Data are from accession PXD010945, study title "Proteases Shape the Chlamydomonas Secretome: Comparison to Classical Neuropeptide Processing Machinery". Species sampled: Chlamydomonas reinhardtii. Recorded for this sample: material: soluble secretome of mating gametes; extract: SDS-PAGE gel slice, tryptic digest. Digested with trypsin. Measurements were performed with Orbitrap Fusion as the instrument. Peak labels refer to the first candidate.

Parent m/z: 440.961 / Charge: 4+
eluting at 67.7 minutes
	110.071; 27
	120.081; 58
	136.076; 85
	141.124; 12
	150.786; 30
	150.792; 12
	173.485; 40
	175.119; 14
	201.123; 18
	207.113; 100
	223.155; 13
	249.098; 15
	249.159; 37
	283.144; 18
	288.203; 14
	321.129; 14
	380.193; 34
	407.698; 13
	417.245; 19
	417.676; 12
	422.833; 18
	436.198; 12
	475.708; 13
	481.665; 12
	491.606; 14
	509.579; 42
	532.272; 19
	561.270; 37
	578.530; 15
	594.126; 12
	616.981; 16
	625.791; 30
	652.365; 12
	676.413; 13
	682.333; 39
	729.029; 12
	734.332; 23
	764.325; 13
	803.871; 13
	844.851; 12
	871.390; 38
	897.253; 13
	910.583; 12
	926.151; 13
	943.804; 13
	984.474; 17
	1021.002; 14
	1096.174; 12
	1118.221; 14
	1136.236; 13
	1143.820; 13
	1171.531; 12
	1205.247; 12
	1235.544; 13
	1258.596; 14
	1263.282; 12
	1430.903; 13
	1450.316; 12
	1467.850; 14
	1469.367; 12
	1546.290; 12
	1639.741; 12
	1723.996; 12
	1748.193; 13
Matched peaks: 110.071 is immonium H; 120.081 is immonium F; 136.076 is immonium Y; 175.119 is y1+; 207.113 is a2+; 288.203 is y2+; 380.193 is internal-LEH; 417.245 is y3+; 436.198 is y7++; 509.579 is y12+++; 532.272 is y4+; 561.270 is y9++; 625.791 is y10++; 682.333 is y11++; 734.332 is y6+; 871.390 is y7+; 984.474 is y8+
Putative peptide: SFYLEHIHSDDEIR
ID confidence: secure
Molecular formula: C78H113N21O26
Theoretical neutral mass: 1759.8166 Da
Share of listed intensity explained: 47%
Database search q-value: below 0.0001
Source protein: Acireductone dioxygenase (CHLRE_12g542850v5, A8IY04)
Taxon: Chlamydomonas reinhardtii
Precursor neutral mass: 1759.815 Da
Residues the ladder does not order: S1-F2, S9-D10